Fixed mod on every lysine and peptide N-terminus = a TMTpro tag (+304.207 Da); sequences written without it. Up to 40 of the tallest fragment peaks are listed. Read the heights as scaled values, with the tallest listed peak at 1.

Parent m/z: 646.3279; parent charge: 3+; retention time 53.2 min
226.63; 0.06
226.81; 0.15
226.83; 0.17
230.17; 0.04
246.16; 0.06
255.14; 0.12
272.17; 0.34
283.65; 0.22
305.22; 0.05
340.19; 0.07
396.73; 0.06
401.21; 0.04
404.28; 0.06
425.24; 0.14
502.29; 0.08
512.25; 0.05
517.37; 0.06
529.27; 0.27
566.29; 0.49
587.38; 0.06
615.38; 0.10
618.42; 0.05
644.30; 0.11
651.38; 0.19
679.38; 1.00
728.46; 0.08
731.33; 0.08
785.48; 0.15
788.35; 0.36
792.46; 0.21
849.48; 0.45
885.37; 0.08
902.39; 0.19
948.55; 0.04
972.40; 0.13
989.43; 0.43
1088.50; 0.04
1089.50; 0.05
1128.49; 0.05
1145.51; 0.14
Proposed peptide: M(+15.99)GGLLGVSNGSDQEPR (99%)
Modifications: oxidation on M1
Mass error: -1.3 ppm
Matched intensity: 81%
Bond coverage: 12 of 15
From protein: Probable cytosol aminopeptidase (pepA, Q6MH10)
Location: 229-244
Protein's organism: Bdellovibrio bacteriovorus
Residues whose order the peaks leave open: M1-G3, P15-R16
Assigned peaks: 272.17: y2, 401.21: y3, 529.27: y4, 644.30: y5, 731.33: y6, 788.35: y7, 902.39: y8, 989.43: y9, 1088.50: y10, 1145.51: y11, 566.29: b3, 679.38: b4, 792.46: b5, 849.48: b6, 948.55: b7, 255.14: y2-NH3, 512.25: y4-NH3, 885.37: y8-NH3, 972.40: y9-NH3, 1128.49: y11-NH3, 502.29: b3-CH4SO, 615.38: b4-CH4SO, 728.46: b5-CH4SO, 785.48: b6-CH4SO, 651.38: a4, 305.22: cleaved tag, 1089.50: y10 isotope

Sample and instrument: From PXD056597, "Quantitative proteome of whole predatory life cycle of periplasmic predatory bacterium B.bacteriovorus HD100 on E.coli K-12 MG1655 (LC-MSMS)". organism=Bdellovibrio bacteriovorus HD100. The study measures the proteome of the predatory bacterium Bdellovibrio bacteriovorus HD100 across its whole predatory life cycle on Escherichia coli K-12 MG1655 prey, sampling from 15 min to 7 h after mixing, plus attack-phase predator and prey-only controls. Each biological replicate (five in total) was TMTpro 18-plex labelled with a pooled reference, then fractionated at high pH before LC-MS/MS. The sample: strain: HD100 and K-12 MG1655; material: cell pellet; genotype: wild type; medium: Ca/HEPES buffer. Proteins were cut into peptides with trypsin. Which instrument? Orbitrap Fusion Lumos.